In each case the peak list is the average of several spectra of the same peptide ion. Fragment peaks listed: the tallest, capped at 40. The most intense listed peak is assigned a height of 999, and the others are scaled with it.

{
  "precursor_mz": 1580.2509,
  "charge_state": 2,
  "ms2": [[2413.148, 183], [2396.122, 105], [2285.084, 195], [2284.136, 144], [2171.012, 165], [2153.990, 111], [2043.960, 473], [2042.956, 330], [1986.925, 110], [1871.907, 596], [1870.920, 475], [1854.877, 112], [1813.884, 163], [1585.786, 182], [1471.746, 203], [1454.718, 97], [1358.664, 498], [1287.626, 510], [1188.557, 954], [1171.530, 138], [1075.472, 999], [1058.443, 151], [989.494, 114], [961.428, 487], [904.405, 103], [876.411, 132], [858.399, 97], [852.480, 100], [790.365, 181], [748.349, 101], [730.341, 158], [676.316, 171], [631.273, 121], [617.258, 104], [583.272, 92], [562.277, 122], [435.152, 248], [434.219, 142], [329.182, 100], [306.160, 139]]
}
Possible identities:
1. FDGDITVQLQGDGPMNLAVINGNNNQQMR (very strong, 99%)
Calculated monoisotopic mass: 3158.4873 Da | Bond coverage: 20 of 28
Ion assignments:
m/z 306.160: y2
m/z 329.182: internal-TVQ
m/z 434.219: y3
m/z 435.152: b4
m/z 562.277: y4
m/z 631.273: b6-18
m/z 676.316: y5
m/z 730.341: b7-18
m/z 748.349: b7
m/z 790.365: y6
m/z 858.399: b8-18
m/z 876.411: b8
m/z 904.405: y7
m/z 961.428: y8
m/z 989.494: b9
m/z 1058.443: y9-17
m/z 1075.472: y9
m/z 1171.530: y10-17
m/z 1188.557: y10
m/z 1287.626: y11
m/z 1358.664: y12
m/z 1454.718: y13-17
m/z 1471.746: y13
m/z 1585.786: y14
m/z 1813.884: y16
m/z 1854.877: b18-18
m/z 1870.920: y17
m/z 1871.907: y17 13C
m/z 2042.956: y19
m/z 2043.960: y19 13C
m/z 2153.990: y20-17
m/z 2171.012: y20

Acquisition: The sample was sourced from Escherichia coli. Fragmentation: HCD.